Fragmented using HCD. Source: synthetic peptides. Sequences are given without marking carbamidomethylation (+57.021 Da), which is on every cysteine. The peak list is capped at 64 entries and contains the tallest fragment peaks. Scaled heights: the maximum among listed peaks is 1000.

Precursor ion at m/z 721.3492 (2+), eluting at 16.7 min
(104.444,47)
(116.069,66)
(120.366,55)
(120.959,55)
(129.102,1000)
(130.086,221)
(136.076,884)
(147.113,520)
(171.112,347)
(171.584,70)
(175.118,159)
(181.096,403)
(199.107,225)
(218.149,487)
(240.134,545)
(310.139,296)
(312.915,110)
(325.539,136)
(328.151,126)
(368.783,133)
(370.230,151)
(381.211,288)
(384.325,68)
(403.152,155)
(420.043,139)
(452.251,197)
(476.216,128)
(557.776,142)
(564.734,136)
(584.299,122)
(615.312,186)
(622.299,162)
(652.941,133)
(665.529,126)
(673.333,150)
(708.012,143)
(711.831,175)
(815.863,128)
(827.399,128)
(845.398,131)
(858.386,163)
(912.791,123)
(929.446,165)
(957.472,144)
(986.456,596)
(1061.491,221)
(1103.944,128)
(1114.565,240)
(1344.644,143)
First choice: PTEKGANEYAYAK
Confidence in the match: 99%
Error: -3.2 ppm; Bond coverage: 11 of 12
Peak labels:
(104.444,47) ?
(116.069,66) ?
(120.366,55) ?
(120.959,55) ?
(129.102,1000) y(1)-H2O
(130.086,221) y(1)-NH3
(136.076,884) imm. Y
(147.113,520) y(1)
(171.112,347) a(2)
(171.584,70) ?
(175.118,159) ?
(181.096,403) b(2)-H2O
(199.107,225) b(2)
(218.149,487) y(2)
(240.134,545) ?
(310.139,296) b(3)-H2O
(312.915,110) ?
(325.539,136) ?
(328.151,126) b(3)
(368.783,133) ?
(370.230,151) ?
(381.211,288) y(3)
(384.325,68) ?
(403.152,155) ?
(420.043,139) ?
(452.251,197) y(4)
(476.216,128) ?
(557.776,142) y(10)^2
(564.734,136) ?
(584.299,122) b(6)
(615.312,186) y(5)
(622.299,162) y(11)^2
(652.941,133) ?
(665.529,126) ?
(673.333,150) ?
(708.012,143) ?
(711.831,175) ?
(815.863,128) ?
(827.399,128) b(8)
(845.398,131) ?
(858.386,163) y(7)
(912.791,123) ?
(929.446,165) y(8)
(957.472,144) ?
(986.456,596) y(9)
(1061.491,221) b(10)
(1103.944,128) ?
(1114.565,240) y(10)
(1344.644,143) y(12)